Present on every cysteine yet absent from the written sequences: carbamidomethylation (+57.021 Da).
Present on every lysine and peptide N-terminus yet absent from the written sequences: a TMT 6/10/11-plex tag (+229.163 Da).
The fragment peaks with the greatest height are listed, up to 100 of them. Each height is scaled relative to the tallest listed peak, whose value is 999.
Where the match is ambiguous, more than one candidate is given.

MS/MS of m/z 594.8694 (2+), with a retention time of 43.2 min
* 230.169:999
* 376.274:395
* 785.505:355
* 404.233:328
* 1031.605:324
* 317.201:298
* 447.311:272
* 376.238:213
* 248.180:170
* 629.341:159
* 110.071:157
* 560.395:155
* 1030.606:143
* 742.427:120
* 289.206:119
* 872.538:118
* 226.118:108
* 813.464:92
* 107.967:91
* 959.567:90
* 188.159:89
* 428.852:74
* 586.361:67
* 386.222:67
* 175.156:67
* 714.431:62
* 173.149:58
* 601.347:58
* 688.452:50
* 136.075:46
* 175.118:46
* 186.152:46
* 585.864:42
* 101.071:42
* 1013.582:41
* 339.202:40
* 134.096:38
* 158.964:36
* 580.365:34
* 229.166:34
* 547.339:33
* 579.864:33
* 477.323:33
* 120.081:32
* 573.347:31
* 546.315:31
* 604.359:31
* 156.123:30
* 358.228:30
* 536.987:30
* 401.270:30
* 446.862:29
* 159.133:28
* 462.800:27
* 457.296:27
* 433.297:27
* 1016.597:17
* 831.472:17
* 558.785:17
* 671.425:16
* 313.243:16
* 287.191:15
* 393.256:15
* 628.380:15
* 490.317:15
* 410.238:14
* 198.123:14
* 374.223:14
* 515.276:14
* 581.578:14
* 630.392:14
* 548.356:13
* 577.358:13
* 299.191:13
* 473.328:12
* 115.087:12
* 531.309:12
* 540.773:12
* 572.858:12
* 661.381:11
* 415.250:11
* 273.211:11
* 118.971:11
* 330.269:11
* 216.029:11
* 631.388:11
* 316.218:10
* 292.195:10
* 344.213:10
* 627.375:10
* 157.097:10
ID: SSPQLAK (secure, 99%)
Modified residues: only the fixed ones | Molecular formula: C47[13C]8H95N11[15N]2O15 | Theoretical neutral mass: 1187.7280 Da | Intensity explained: 63% | Bond coverage: 6 of 6 | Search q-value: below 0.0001 | Organism: Mus musculus | Precursor neutral mass: 1187.724 Da | Order taken from the database: none
Assigned peaks: {"imm(Q)": 101.071, "PQ-CO internal": 198.123, "PQ internal": 226.118, "whole tag": 230.169, "a(1)+": 289.206, "b(1)+": 317.201, "PQL internal": 339.202, "a(2)+": 376.238, "y(1)+": 376.274, "b(2)-H2O+": 386.222, "y(5)++": 393.256, "b(2)+": 404.233, "PQLA internal": 410.238, "y(2)+": 447.311, "y(3)+": 560.395, "precursor-H2O++": 585.864, "precursor-NH3++": 586.361, "a(4)+": 601.347, "b(4)+": 629.341, "y(4)-NH3+": 671.425, "y(4)+": 688.452, "a(5)+": 714.431, "b(5)+": 742.427, "y(5)+": 785.505, "b(6)+": 813.464, "y(6)+": 872.538}

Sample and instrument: Material from Mus musculus was analysed. Sample conditions: material: CD4+ T cell blasts; extract: streptavidin affinity purification; mixed: p110δ-AviTag vs control pull-down, unstimulated vs TCR-stimulated. The proteins were cleaved with trypsin. Fragmentation was carried out by HCD, with Q Exactive Plus as the instrument.